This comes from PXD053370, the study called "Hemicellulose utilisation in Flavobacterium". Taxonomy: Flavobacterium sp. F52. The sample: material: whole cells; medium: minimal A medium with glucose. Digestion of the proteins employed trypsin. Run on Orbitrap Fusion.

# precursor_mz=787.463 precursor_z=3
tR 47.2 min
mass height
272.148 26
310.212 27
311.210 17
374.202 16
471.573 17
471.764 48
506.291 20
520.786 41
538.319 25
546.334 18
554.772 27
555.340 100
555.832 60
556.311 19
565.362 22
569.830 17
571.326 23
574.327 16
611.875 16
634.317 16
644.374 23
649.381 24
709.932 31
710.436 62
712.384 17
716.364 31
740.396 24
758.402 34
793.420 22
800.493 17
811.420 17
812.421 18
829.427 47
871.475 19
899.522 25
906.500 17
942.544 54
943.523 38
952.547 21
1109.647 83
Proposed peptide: ALVTQASSAIPVIPLYISLLYK
Probability: 0.90
Other contenders: none
Modifications: none
Elemental formula: C113H186N24O30
Monoisotopic mass: 2359.3767 Da
Share of listed intensity explained: 37%
Precursor neutral mass: 2359.367 Da
Labelled peaks: [(310.212, "internal IPV"), (546.334, "y(9)-H2O++"), (555.340, "y(9)++"), (611.875, "y(10)++"), (709.932, "y(12)++"), (740.396, "b(8)-H2O"), (758.402, "b(8)"), (811.420, "b(9)-H2O"), (812.421, "b(9)-NH3"), (829.427, "b(9)"), (899.522, "y(7)"), (1109.647, "y(9)")]